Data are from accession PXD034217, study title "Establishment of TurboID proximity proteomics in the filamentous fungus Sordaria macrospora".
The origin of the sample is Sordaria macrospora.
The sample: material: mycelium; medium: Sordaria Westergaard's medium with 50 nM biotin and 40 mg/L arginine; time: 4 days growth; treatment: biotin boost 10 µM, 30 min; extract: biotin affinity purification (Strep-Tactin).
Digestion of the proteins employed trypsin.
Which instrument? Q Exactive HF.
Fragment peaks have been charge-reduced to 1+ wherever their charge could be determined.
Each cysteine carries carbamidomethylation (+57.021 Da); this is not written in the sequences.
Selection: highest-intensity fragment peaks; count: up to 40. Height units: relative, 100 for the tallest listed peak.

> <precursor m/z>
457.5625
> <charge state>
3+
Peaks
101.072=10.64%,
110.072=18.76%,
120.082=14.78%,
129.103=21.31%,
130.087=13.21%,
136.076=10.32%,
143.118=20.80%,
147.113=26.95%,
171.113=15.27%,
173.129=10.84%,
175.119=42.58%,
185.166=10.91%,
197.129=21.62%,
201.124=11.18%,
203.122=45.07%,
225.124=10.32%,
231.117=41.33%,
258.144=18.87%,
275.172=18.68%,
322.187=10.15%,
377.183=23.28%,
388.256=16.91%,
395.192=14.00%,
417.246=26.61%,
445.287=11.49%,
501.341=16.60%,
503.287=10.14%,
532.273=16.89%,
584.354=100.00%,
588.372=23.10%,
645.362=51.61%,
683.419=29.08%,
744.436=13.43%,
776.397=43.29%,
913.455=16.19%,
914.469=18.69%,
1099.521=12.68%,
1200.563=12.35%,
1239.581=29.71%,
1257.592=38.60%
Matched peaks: y(1) +R = 175.119, y(3) +LE = 417.246, y(4) +D = 532.273, y(5) +L = 645.362, y(6) +M = 776.397, y(7) +H = 913.455, y(9) +GE = 1099.521, y(10) +T = 1200.563, y(11) +G = 1257.592, b(2) +IG = 171.113, y(11)-H2O = 1239.581, a(2) = 143.118, imm. H = 110.072
Potential peptides:
1. IGTGEHMLDLER | confident, 99%
Molecular formula: C57H95N17O20S; Share of listed intensity explained: 38%; Measured neutral mass: 1369.666 Da; Cleavage: one end was not made by the enzyme